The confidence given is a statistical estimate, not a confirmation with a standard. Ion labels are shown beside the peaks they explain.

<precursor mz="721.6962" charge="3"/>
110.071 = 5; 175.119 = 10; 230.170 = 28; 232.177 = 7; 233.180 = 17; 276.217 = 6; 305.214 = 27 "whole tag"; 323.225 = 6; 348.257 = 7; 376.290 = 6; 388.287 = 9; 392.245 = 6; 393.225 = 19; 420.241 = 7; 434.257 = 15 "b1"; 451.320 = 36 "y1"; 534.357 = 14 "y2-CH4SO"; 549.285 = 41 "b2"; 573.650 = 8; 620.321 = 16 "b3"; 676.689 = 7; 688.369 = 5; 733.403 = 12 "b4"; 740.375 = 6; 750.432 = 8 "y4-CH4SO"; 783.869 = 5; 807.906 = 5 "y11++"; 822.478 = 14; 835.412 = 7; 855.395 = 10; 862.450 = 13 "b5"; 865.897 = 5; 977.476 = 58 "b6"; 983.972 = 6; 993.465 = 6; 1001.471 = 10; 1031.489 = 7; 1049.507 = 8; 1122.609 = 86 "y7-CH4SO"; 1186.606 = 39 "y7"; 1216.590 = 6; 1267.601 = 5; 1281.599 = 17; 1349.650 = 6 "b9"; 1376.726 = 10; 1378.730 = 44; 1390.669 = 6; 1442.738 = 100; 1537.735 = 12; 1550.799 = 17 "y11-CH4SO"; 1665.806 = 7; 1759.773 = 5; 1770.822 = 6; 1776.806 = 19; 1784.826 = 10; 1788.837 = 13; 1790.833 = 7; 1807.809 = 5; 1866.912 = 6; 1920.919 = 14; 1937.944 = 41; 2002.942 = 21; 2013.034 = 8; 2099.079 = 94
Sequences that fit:
1) (tmtpro)-EDALEDTRDSEM(ox)K(tmtpro) - firm
Chemical formula: C76[13C]14H149N19[15N]4O35S; Monoisotopic mass: 2162.0658 Da; Bonds covered: 8 of 12; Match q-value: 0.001; From protein: Clusterin (Clu, Q06890); Residues: 81-93; Protein's organism: Mus musculus; Order not fixed by the main ion series: T7-D9, S10-M12

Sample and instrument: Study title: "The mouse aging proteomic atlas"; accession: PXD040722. organism=Mus musculus. Conditions of this sample: strain: C57BL/6J; genotype: wild type; mixed in run: ages 6, 15, 24 and 30 months. Digestion protease: trypsin. The mass spectrometer used for acquisition was Orbitrap Fusion Lumos.